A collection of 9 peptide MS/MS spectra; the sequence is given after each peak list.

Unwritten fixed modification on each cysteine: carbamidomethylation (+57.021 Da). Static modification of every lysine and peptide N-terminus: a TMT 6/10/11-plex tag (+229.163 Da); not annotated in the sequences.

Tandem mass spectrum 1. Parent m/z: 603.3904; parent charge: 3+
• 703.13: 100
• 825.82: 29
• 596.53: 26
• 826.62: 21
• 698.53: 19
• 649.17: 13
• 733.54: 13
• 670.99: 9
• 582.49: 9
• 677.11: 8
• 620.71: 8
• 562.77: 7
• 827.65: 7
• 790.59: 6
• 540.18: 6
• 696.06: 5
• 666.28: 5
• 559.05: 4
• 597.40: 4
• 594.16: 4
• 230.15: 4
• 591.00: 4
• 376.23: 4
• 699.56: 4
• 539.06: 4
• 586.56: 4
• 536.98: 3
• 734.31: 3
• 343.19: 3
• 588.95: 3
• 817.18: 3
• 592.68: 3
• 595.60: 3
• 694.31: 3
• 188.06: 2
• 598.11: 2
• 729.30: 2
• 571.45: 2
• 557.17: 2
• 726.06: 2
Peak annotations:
376.23: y1
733.54: y2
790.59: y3
595.60: y7(2+)
677.11: y8(2+)
343.19: b1
Leading candidate: ILYLTQGGKK, probability 0.90

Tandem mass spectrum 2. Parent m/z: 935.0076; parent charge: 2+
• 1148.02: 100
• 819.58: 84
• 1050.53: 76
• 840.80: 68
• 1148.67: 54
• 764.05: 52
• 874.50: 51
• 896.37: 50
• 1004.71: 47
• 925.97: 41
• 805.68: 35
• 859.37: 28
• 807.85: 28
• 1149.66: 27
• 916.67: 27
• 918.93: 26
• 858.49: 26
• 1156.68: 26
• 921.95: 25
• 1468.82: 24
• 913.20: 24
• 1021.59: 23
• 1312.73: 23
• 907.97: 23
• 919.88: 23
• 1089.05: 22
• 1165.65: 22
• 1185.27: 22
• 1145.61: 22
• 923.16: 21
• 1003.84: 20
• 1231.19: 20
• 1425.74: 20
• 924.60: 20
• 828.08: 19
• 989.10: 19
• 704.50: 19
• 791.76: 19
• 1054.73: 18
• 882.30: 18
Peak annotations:
1050.53: y9
1165.65: y10
1312.73: y11
1425.74: y12
704.50: b4
819.58: b5
1468.82: b11
925.97: prec-H2O(2+)
Leading candidate: TLLFDCGLFGDILR, probability 0.90

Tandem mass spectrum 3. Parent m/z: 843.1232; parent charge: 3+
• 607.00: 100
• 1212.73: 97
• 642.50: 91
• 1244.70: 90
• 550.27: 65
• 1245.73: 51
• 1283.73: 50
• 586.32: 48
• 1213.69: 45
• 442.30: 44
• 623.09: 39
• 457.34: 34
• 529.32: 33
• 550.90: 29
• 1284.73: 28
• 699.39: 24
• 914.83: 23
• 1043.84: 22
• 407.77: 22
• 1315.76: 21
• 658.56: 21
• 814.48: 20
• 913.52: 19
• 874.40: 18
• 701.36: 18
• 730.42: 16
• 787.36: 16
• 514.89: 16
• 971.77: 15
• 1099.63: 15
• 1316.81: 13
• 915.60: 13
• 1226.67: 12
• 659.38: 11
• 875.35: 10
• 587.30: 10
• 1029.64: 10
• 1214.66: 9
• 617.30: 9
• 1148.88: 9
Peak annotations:
442.30: y4
529.32: y5
586.32: y6
699.39: y7
1244.70: y12
623.09: y12(2+)
1315.76: y13
658.56: y13(2+)
701.36: b5
814.48: b6
407.77: b6(2+)
913.52: b7
457.34: b7(2+)
514.89: b8(2+)
1099.63: b9
550.27: b9(2+)
1212.73: b10
607.00: b10(2+)
1283.73: b11
642.50: b11(2+)
914.83: b16(2+)
971.77: b17(2+)
1043.84: b19(2+)
1148.88: b21(2+)
1226.67: y12-H2O
587.30: y6 isotope
1213.69: b10 isotope
1245.73: y12 isotope
1284.73: b11 isotope
1316.81: y13 isotope
Leading candidate: DDAVALVDAIAPSDFVLGSPIGR, probability 0.90

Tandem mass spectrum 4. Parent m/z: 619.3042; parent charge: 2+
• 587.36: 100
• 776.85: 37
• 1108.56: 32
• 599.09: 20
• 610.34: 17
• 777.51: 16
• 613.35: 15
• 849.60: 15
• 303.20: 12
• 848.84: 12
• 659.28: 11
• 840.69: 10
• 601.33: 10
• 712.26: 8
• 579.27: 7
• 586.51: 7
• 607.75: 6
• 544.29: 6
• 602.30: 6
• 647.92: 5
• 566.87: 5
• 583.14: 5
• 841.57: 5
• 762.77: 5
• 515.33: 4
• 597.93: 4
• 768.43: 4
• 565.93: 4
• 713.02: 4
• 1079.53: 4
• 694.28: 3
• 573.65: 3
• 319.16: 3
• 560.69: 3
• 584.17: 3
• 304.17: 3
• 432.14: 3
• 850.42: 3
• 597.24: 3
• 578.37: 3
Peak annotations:
432.14: y4
579.27: y5
694.28: y6
544.29: b4
659.28: b5
610.34: prec-H2O(2+)
Leading candidate: AAGDDM(ox)GTVR, probability 0.90

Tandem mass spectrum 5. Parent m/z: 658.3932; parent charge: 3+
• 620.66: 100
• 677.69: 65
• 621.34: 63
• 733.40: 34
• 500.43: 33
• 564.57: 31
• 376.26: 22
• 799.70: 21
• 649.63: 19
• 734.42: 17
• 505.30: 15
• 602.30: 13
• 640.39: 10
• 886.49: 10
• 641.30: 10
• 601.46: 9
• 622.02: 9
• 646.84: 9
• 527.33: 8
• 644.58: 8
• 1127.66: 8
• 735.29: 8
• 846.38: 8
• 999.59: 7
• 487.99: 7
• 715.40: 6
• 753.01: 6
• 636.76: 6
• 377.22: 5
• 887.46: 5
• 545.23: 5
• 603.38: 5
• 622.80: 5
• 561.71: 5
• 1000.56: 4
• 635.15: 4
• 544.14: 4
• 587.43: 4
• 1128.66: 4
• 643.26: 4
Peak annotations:
376.26: y1
505.30: y2
733.40: y4
846.38: y5
487.99: y6(2+)
527.33: b3
886.49: b6
999.59: b7
500.43: b7(2+)
1127.66: b8
564.57: b8(2+)
620.66: b9(2+)
677.69: b10(2+)
799.70: b12(2+)
602.30: y3-H2O or y8(2+)
377.22: y1 isotope
734.42: y4 isotope
887.46: b6 isotope
1000.56: b7 isotope
1128.66: b8 isotope
Leading candidate: AILPFDIQIIDEK, probability 0.99

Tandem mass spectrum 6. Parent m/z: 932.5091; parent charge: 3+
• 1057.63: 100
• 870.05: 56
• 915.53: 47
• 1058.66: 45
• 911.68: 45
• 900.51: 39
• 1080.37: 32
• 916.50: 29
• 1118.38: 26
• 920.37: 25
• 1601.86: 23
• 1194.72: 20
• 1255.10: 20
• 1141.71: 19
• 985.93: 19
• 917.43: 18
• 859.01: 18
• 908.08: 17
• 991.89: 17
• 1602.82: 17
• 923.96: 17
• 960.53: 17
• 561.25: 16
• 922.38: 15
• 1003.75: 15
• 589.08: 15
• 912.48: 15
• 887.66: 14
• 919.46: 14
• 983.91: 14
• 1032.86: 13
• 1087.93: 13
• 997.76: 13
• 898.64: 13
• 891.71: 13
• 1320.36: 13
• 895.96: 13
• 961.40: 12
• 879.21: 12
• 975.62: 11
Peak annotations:
561.25: y3
960.53: y7
1057.63: y8
1194.72: y9
915.53: b6
1141.71: b8
1601.86: b12
870.05: b13(2+)
997.76: b16(2+)
1118.38: b18(2+) or y18-H2O(2+)
916.50: b6 isotope
961.40: y7 isotope
1058.66: y8 isotope
1602.82: b12 isotope
Leading candidate: LLSVLCPEESMIHPSAQIANK, probability 0.90

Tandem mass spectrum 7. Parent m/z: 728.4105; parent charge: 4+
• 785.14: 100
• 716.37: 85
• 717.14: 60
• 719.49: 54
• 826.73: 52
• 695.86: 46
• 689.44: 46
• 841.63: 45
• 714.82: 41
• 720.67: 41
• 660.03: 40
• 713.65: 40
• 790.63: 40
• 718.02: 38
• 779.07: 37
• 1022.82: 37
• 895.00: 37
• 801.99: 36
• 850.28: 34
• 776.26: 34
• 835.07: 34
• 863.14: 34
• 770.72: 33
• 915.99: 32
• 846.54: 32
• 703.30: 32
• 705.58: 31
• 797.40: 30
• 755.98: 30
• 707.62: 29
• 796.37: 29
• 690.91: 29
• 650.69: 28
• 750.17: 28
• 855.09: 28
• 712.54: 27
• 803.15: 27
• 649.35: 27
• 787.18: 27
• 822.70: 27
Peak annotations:
846.54: y8
716.37: y11(2+)
785.14: y12(2+)
841.63: y13(2+)
1022.82: y17(2+)
649.35: b3
796.37: b4
822.70: b18(3+)
707.62: y11-H2O(2+)
Leading candidate: QYQFASGAFLHIKDTVLSALSR, probability 0.95

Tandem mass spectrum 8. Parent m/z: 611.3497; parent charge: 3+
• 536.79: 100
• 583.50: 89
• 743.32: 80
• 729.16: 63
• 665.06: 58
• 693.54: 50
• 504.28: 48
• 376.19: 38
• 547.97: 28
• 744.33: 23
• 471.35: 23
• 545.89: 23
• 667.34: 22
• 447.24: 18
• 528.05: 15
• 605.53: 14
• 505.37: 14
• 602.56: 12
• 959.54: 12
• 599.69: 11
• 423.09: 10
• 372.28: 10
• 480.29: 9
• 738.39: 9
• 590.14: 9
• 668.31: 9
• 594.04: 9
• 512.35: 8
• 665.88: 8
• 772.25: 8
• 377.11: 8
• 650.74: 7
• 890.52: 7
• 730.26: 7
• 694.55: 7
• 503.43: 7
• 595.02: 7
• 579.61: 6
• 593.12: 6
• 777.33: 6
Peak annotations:
376.19: y1
447.24: y2
504.28: y3
667.34: y4
738.39: y5
528.05: y8(2+)
480.29: b2
777.33: b5
890.52: b6
547.97: b8(2+)
583.50: b9(2+)
665.06: b10(2+)
693.54: b11(2+)
729.16: b12(2+)
605.53: prec-H2O(3+)
377.11: y1 isotope
505.37: y3 isotope
668.31: y4 isotope
Leading candidate: YSALILGM(ox)AYGAK, probability 0.99

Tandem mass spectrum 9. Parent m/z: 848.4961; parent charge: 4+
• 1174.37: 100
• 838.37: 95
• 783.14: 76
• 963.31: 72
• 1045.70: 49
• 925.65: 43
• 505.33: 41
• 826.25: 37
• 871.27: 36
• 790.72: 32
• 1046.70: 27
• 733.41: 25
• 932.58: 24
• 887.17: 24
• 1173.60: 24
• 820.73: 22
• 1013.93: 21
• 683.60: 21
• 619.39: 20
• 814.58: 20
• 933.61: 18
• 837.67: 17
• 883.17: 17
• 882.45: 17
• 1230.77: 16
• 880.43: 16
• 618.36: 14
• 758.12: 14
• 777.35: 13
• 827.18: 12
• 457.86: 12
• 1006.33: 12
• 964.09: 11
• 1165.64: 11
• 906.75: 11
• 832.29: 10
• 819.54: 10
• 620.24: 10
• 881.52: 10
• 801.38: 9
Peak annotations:
505.33: y2
618.36: y3
733.41: y4
880.43: y5
619.39: y6(2+)
683.60: y7(2+)
790.72: y9(2+)
826.25: y10(2+)
882.45: y11(2+)
1173.60: y16(2+)
783.14: y16(3+)
820.73: y17(3+)
819.54: b5
932.58: b6
1045.70: b7
758.12: b11(2+)
814.58: b12(2+)
871.27: b13(2+)
906.75: b14(2+)
1013.93: b16(2+)
881.52: y5 isotope
933.61: b6 isotope
1046.70: b7 isotope
Leading candidate: LIVYTILPNEELIADVQKFDIEK, probability 0.99

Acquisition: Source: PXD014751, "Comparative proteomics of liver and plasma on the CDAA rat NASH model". The sample was prepared from Rattus norvegicus. Rats were fed a choline-deficient L-amino acid-defined (CDAA) diet with cholesterol to induce NASH or a choline-supplemented (CSAA) control diet, and liver and plasma were profiled by TMT proteomics at 12 weeks to find fibrosis-predictive plasma biomarkers. Healthy and diseased animals were distributed equally across TMT plexes, and the results were integrated with liver RNA-Seq and histology. Digestion was done with trypsin. Note that the data were acquired on Orbitrap Fusion Lumos with CID fragmentation. Fragment tolerance: 0.5 m/z.